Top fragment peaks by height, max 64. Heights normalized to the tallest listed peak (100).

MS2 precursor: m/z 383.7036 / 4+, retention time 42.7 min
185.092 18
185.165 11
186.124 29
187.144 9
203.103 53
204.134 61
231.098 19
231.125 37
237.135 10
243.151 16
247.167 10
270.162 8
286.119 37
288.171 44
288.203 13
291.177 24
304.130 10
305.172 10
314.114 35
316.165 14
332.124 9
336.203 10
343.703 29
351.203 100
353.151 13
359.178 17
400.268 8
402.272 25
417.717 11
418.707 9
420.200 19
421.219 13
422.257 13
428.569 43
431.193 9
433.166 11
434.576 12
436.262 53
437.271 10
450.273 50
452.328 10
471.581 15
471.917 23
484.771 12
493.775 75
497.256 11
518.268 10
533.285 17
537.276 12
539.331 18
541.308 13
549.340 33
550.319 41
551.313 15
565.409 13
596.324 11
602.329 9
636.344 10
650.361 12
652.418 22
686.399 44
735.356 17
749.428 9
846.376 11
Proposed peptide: TEW(+15.99)LDGKHVVFGK, probability 0.90
Mods: oxidation on W3
Elemental formula: C71H106N18O20
Monoisotopic mass: 1530.7831 Da
Explained intensity: 57%
Taxon: Homo sapiens
Measured neutral mass: 1530.785 Da
Order not shown by the fragments: T1-E2, G6-K7, G12-K13
Marked peaks:
185.092 18 unassigned
185.165 11 unassigned
186.124 29 y2-H2O
187.144 9 unassigned
203.103 53 a2
204.134 61 y2
231.098 19 b2
231.125 37 unassigned
237.135 10 int. HV
243.151 16 unassigned
247.167 10 unassigned
270.162 8 unassigned
286.119 37 unassigned
288.171 44 int. W(+15.99)L-CO
288.203 13 unassigned
291.177 24 y8 3+
304.130 10 int. EW(+15.99)-CO
305.172 10 unassigned
314.114 35 int. EW(+15.99)-H2O
316.165 14 int. W(+15.99)L
332.124 9 int. EW(+15.99)
336.203 10 int. HVV
343.703 29 y6 2+
351.203 100 y3
353.151 13 unassigned
359.178 17 unassigned
400.268 8 unassigned
402.272 25 unassigned
417.717 11 unassigned
418.707 9 unassigned
420.200 19 unassigned
421.219 13 unassigned
422.257 13 unassigned
428.569 43 unassigned
431.193 9 int. W(+15.99)LD
433.166 11 unassigned
434.576 12 y11 3+
436.262 53 y8 2+
437.271 10 unassigned
450.273 50 y4
452.328 10 unassigned
471.581 15 unassigned
471.917 23 unassigned
484.771 12 y9-H2O 2+
493.775 75 y9 2+
497.256 11 unassigned
518.268 10 unassigned
533.285 17 unassigned
537.276 12 unassigned
539.331 18 unassigned
541.308 13 y10-H2O 2+
549.340 33 y5
550.319 41 y10 2+
551.313 15 unassigned
565.409 13 unassigned
596.324 11 unassigned
602.329 9 unassigned
636.344 10 unassigned
650.361 12 unassigned
652.418 22 unassigned
686.399 44 y6
735.356 17 unassigned
749.428 9 unassigned
846.376 11 unassigned

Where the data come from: Sample origin: Homo sapiens. Experimental condition: health: colorectal cancer. Digestion: trypsin. Spectra were recorded on Q Exactive using HCD fragmentation.